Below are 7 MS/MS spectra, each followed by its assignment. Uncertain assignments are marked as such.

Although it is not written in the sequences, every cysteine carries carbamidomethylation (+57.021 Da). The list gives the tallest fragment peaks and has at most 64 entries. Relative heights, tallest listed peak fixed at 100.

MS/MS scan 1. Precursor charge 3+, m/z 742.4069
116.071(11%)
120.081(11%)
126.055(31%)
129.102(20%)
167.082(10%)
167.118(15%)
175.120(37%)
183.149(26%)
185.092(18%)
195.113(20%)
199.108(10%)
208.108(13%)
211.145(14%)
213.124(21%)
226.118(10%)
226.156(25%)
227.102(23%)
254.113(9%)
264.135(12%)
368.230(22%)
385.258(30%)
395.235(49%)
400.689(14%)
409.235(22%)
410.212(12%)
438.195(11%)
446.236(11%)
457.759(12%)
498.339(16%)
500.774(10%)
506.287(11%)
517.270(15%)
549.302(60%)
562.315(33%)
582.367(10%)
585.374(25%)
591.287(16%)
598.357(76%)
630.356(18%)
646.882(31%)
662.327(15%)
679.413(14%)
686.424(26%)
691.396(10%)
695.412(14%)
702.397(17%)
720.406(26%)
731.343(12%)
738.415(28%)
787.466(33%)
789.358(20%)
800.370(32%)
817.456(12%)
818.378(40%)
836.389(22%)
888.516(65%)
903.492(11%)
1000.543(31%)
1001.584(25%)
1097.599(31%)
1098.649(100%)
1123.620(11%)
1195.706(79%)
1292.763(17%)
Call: KPS[Phospho]VVASSPPPPITTTSIPIR (85%)
Interpreted peaks: 167.082 is int(SP-H2O); 167.118 is int(PP-CO); 175.120 is y1; 183.149 is int(PI-CO); 185.092 is int(SP); 195.113 is int(PP); 211.145 is int(PI); 226.156 is b2; 368.230 is y3-NH3; 385.258 is y3; 498.339 is y4; 585.374 is y5; 591.287 is b5; 598.357 is y11^2+; 646.882 is y12^2+; 662.327 is b6; 686.424 is y6; 695.412 is y13^2+; 731.343 is b7-H2O; 738.415 is b8-H3PO4; 787.466 is y7; 818.378 is b8-H2O; 836.389 is b8; 888.516 is y8; 1000.543 is y19^2+; 1001.584 is y9; 1098.649 is y10; 1195.706 is y11; 1292.763 is y12

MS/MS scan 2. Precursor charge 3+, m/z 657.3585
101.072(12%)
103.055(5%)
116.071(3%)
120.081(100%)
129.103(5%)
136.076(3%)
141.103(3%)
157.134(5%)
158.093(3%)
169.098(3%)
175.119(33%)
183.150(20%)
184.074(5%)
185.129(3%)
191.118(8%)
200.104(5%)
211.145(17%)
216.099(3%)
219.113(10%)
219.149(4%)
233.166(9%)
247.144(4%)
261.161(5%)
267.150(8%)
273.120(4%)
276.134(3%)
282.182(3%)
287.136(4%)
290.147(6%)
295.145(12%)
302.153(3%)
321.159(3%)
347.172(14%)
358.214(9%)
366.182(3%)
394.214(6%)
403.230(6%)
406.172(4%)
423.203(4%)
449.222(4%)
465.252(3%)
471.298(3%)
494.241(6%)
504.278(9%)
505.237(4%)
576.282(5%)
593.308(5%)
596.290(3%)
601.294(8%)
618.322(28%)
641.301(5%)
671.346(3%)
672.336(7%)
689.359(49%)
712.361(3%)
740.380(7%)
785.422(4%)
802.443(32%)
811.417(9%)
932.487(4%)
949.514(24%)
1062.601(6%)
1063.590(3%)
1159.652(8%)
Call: FAQFFVAPLFLANTLDR (99%)
Interpreted peaks: 101.072 is immonium Q; 120.081 is immonium F; 141.103 is int(AP-CO); 157.134 is int(LA-CO); 158.093 is y1-NH3; 169.098 is int(AP); 175.119 is y1; 183.150 is int(PL-CO); 185.129 is int(LA); 191.118 is a2; 200.104 is int(AQ); 211.145 is int(PL); 216.099 is int(NT); 219.113 is b2; 219.149 is int(FV-CO); 233.166 is int(LF-CO); 247.144 is int(FV); 261.161 is int(LF); 267.150 is int(FF-CO); 273.120 is y2-NH3; 276.134 is int(QF); 282.182 is int(APL); 287.136 is int(ANT); 290.147 is y2; 295.145 is int(FF); 347.172 is b3; 358.214 is int(PLF); 394.214 is int(FFV); 403.230 is y3; 423.203 is int(QFF); 465.252 is int(FFVA); 471.298 is int(PLFL); 494.241 is b4; 504.278 is y4; 601.294 is y5-NH3; 618.322 is y5; 671.346 is y6-H2O; 672.336 is y6-NH3; 689.359 is y6; 740.380 is b6; 785.422 is y7-NH3; 802.443 is y7; 811.417 is b7; 932.487 is y8-NH3; 949.514 is y8; 1062.601 is y9; 1159.652 is y10

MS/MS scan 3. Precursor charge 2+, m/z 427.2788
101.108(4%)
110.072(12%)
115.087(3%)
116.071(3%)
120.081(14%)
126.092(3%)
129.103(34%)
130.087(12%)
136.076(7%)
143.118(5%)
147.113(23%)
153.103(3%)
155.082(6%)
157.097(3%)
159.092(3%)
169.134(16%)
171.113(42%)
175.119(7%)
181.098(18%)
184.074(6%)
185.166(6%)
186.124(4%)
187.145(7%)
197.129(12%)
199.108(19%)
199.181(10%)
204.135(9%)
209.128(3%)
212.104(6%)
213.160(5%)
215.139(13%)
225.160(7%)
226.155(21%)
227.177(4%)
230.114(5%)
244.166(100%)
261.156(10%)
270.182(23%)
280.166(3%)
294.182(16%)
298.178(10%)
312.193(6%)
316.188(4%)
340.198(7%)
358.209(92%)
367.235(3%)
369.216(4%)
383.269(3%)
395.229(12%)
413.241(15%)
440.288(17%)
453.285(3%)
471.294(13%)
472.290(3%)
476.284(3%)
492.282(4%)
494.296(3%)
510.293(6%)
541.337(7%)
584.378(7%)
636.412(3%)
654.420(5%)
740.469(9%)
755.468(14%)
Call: IGVLLPGGK (99%)
Interpreted peaks: 101.108 is immonium K; 129.103 is y1-H2O; 130.087 is y1-NH3; 143.118 is a2; 147.113 is y1; 153.103 is b2-H2O; 171.113 is b2; 186.124 is y2-H2O; 204.135 is y2; 212.104 is int(PGG); 261.156 is y3; 270.182 is b3; 340.198 is y4-H2O; 358.209 is y4; 383.269 is b4; 471.294 is y5; 584.378 is y6; 740.469 is y8

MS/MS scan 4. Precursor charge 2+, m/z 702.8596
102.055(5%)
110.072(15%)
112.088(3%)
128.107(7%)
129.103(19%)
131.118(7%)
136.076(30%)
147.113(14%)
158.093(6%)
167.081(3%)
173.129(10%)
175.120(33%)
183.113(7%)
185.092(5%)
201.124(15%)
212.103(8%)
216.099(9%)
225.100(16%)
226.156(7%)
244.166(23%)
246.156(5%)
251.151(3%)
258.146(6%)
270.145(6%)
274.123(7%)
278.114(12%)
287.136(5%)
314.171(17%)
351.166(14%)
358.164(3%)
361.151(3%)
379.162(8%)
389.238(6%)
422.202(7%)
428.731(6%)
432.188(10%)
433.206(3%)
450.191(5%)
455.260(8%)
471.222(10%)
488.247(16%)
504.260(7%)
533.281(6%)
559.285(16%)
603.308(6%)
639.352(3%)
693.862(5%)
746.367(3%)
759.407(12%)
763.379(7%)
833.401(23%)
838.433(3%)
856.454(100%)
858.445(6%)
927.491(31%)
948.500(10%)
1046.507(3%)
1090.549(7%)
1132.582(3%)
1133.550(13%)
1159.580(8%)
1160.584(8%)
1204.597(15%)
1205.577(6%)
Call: VTGGYAPSIAPSER (99%)
Interpreted peaks: 102.055 is immonium E; 112.088 is immonium R-NH3; 136.076 is immonium Y; 158.093 is y1-NH3; 167.081 is int(PS-H2O); 173.129 is a2; 175.120 is y1; 183.113 is b2-H2O; 185.092 is int(PS); 201.124 is b2; 216.099 is int(TGG); 258.146 is b3; 278.114 is int(GGY); 287.136 is y2-NH3; 379.162 is int(TGGY); 428.731 is y8^2+; 471.222 is y4-NH3; 488.247 is y4; 559.285 is y5; 693.862 is precursor-H2O^2+; 759.407 is y7; 856.454 is y8; 927.491 is y9; 1090.549 is y10; 1204.597 is y12

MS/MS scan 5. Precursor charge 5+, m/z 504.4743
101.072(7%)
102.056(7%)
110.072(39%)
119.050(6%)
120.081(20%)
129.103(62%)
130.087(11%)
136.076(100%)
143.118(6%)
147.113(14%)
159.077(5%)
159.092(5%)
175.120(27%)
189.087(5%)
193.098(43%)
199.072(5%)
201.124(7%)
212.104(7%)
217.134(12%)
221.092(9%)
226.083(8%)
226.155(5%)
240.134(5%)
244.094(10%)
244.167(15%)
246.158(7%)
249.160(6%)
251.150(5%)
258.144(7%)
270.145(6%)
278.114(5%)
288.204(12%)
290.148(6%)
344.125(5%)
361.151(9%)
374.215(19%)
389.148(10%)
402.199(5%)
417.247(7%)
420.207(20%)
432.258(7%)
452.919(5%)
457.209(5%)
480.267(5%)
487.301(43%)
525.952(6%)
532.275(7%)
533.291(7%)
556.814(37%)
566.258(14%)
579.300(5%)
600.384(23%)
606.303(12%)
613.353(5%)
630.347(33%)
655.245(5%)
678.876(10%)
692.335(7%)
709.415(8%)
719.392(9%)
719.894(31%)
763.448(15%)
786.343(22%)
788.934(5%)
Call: KQM[Oxidation]VVDILHPNRPNISKDELR (90%)
Interpreted peaks: 101.072 is immonium Q; 102.056 is immonium E; 110.072 is immonium H; 120.081 is b2-H2O^2+; 175.120 is y1; 240.134 is b2-NH3; 288.204 is y2; 417.247 is y3; 480.267 is y12^3+; 525.952 is y13^3+; 532.275 is y4; 630.347 is precursor^4+; 719.894 is y12^2+

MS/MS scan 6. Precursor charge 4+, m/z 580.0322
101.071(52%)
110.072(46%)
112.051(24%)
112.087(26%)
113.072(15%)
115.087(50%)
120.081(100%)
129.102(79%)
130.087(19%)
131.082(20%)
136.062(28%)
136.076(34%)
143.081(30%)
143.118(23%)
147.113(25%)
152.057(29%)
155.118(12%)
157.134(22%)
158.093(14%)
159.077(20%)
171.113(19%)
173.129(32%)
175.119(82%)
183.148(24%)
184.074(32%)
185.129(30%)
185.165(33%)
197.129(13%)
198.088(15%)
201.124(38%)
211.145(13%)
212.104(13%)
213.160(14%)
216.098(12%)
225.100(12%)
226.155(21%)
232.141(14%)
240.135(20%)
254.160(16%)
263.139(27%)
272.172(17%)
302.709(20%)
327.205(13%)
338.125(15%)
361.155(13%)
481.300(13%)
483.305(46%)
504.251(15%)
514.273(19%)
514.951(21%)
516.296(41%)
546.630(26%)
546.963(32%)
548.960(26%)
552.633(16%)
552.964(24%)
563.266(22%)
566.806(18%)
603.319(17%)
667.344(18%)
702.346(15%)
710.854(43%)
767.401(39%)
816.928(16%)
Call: AAQSAGTVLSNSPIRHDS[Phospho]VNGR (80%); alternatively AAQSAGTVLSNS[Phospho]PIRHDSVNGR (5%)
The fragments leave the site open.
Interpreted peaks (best match): 101.071 is immonium Q; 110.072 is immonium H; 112.087 is immonium R-NH3; 115.087 is a2; 143.081 is b2; 158.093 is y1-NH3; 175.119 is y1; 198.088 is int(SAG-H2O); 216.098 is int(SAG); 232.141 is y2; 514.273 is y5-H3PO4; 566.806 is y10-H3PO4^2+; 667.344 is y12-H3PO4^2+; 710.854 is y13-H3PO4^2+; 767.401 is y14-H3PO4^2+; 816.928 is y15-H3PO4^2+

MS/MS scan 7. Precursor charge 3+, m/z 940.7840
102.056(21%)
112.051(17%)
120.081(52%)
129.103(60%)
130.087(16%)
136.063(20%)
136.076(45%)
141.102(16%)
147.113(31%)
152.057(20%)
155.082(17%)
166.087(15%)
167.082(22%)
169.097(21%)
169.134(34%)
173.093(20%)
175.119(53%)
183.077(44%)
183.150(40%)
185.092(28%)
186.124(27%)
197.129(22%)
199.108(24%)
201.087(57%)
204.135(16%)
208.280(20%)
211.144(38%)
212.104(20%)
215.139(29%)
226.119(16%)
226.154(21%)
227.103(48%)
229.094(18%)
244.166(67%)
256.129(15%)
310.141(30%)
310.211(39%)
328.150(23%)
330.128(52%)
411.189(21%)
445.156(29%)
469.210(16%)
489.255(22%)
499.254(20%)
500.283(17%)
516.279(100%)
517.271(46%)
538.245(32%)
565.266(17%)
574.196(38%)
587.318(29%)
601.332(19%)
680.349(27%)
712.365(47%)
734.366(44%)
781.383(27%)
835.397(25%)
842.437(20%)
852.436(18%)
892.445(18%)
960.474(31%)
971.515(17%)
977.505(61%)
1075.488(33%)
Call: LENNGNPLPLPSPETATPVS[Phospho]PDQQPK (90%)
Interpreted peaks: 102.056 is immonium E; 129.103 is y1-H2O; 130.087 is y1-NH3; 147.113 is y1; 215.139 is a2; 226.154 is y2-H2O; 244.166 is y2; 310.141 is int(PET-H2O); 328.150 is int(PET); 411.189 is int(PSPE); 489.255 is y9-H3PO4^2+; 500.283 is y4; 538.245 is y9^2+; 712.365 is y6; 781.383 is y7-H3PO4; 835.397 is b8-NH3; 977.505 is y9-H3PO4; 1075.488 is y9

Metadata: organism=Neurospora crassa. Proteins were subjected to digestion with trypsin. Tandem mass spectra were obtained on Q Exactive.